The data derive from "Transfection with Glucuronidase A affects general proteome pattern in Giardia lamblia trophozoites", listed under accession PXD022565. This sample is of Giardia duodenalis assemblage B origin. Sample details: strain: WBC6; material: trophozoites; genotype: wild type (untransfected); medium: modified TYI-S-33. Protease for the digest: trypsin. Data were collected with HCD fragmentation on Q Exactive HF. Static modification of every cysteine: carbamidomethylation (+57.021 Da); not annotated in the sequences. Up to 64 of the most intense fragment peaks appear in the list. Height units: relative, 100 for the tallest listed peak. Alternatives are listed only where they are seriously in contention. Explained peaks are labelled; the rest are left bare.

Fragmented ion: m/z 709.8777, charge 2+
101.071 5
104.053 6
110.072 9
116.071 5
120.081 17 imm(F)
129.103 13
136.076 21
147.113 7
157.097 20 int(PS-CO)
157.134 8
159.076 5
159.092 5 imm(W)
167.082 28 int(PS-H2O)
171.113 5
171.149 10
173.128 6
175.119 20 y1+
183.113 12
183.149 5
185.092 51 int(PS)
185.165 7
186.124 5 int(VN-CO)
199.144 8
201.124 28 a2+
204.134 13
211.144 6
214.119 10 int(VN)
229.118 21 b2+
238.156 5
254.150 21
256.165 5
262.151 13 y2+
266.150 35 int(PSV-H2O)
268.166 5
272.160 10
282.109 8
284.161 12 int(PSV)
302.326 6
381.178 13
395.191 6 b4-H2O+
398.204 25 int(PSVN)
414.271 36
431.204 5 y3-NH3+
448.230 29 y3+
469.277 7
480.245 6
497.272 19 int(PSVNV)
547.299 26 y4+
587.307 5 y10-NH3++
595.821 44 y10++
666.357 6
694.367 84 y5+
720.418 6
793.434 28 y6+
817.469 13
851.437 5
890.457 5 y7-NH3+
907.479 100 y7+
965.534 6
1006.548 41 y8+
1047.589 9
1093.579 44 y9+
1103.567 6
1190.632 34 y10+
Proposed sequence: LDPSVNVFVWSR (99%)
Mods: none; Elemental formula: C66H99N17O18; Share of listed intensity explained: 70%; Cleavages seen: 10 of 11; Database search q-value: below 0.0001; Protein match: LSU ribosomal protein L31E (QR46_3223, A0A132NT04); Position in protein: 46-57; Neutral mass: 1417.741 Da